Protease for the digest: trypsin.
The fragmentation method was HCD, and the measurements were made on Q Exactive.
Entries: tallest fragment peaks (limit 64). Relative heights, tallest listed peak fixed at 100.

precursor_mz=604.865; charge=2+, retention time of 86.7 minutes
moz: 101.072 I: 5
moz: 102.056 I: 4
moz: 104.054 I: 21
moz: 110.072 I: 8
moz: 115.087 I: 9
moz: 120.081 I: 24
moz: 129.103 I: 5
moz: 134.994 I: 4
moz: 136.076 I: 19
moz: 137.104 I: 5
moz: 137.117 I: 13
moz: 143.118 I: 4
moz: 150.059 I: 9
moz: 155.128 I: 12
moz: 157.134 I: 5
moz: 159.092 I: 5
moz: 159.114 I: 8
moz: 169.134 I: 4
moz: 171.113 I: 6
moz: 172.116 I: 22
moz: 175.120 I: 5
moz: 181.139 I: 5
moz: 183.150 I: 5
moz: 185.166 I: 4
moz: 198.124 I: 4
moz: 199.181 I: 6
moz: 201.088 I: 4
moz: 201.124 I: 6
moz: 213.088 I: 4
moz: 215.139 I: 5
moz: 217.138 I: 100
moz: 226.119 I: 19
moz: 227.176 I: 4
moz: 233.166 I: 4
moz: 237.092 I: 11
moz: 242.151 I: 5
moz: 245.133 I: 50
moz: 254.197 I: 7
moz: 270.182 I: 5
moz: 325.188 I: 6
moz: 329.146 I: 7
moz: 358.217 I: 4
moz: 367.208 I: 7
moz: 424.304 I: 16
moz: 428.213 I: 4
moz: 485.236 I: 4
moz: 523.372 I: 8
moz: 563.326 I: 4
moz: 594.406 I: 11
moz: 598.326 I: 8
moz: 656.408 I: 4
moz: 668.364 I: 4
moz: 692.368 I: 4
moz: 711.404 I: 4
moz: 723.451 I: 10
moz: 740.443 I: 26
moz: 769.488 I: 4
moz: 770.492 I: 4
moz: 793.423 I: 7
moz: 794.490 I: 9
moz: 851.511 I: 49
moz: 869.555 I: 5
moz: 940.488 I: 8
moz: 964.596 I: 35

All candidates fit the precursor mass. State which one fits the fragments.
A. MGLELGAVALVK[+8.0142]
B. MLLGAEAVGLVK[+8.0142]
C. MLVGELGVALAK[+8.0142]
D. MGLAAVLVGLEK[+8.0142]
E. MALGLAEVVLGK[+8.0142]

Best fit: B

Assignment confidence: secure
Peak labels: {"102.056": "imm. E", "104.054": "imm. M", "137.117": "y_1-H2O", "143.118": "int. LG-CO", "155.128": "y_1", "171.113": "int. LG", "199.181": "int. LL-CO", "201.088": "int. AE", "217.138": "a_2", "227.176": "int. LL", "242.151": "int. LGA", "245.133": "b_2", "254.197": "y_2", "270.182": "int. VGL", "329.146": "int. GAEA", "358.217": "b_3", "424.304": "y_4", "523.372": "y_5", "594.406": "y_6", "723.451": "y_7", "794.490": "y_8", "851.511": "y_9", "964.596": "y_10"}